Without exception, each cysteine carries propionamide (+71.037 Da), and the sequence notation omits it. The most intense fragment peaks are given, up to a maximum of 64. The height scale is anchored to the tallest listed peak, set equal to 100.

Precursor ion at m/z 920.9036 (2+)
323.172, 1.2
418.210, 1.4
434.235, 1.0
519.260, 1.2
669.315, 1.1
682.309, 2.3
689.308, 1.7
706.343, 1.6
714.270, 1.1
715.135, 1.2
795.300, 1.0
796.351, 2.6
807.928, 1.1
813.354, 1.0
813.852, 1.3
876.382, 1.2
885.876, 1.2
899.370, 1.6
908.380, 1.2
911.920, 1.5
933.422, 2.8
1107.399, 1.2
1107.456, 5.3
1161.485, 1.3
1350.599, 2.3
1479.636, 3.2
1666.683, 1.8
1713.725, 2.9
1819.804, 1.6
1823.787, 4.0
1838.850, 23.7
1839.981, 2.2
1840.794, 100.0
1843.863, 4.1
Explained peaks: 418.210: y3, 519.260: y4, 682.309: y5, 796.351: y6, 933.422: y7, 1107.456: y8, 813.354: y12++, 908.380: b8, 1666.683: b14, 1840.794: parent, 813.852: y12++ isotope
Candidate: GASFEELCHNYTQDR (90%)
Mods: only the fixed ones; Calculated mass: 1839.7846 Da; Explained intensity: 66%; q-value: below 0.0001; Protein match: Unconventional myosin-XVIIIa (MYO18A, Q92614); Protein's organism: Homo sapiens; Order taken from the database: G1-S3, F4-L7, Q13-D14

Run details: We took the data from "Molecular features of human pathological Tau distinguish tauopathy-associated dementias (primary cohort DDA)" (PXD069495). The analysed material came from Homo sapiens. Recorded for this sample: material: cerebral cortex; clinical group: chronic traumatic encephalopathy; extract: sarkosyl-insoluble fraction. Peptides were produced with trypsin as the protease. The mass spectrometer used for acquisition was timsTOF Pro.